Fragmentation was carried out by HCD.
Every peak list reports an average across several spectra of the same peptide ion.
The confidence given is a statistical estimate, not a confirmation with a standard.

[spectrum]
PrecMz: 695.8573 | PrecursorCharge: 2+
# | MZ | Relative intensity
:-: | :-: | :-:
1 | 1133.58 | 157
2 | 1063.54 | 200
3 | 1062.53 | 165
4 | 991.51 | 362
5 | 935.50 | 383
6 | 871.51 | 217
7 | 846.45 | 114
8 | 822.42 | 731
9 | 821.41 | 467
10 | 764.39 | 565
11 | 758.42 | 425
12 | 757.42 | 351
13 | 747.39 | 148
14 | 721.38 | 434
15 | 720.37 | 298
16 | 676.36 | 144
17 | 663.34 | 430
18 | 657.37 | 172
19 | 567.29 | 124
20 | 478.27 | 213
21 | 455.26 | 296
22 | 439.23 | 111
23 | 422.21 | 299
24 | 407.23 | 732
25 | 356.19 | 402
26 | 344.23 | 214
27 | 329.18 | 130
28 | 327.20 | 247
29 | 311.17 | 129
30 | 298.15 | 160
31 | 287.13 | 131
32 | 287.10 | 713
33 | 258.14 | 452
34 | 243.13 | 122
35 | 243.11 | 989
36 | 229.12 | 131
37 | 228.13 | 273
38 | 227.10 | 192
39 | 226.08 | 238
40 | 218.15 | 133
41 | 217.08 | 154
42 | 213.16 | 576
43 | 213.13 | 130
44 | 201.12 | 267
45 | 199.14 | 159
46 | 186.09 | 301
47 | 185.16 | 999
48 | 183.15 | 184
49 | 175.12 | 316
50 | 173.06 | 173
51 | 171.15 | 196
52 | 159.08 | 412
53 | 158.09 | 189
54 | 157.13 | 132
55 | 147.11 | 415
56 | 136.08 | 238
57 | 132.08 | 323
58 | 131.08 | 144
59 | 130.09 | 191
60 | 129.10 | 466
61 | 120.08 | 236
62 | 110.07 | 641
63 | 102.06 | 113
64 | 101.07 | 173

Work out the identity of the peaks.
298.15: y3+ +HAA | 676.36: y6+ +HQL | 747.39: y7+ +A | 846.45: y8+ +V | 1062.53: y10+ +SE | 1133.58: y11+ +A | 567.29: y11++ | 159.08: b2+ +SA | 258.14: b3+ +V | 329.18: b4+ +A | 311.17: b4-H2O+ | 131.08: a2+ | 101.07: immonium Q | 102.06: immonium E | 110.07: immonium H | 1063.54: y10+ isotope

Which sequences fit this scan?
SAVASEVAHQLHAA
Confidence in the match: confident
Probably co-isolated: DGNLNLTGQAPYK, 2+, precursor 695.85. Ions: 147.11: y1+ | 173.06: b2+ | 287.10: b3+ | 407.23: y3+ | 478.27: y4+ | 663.34: y6+ | 764.39: y7+ | 991.51: y9+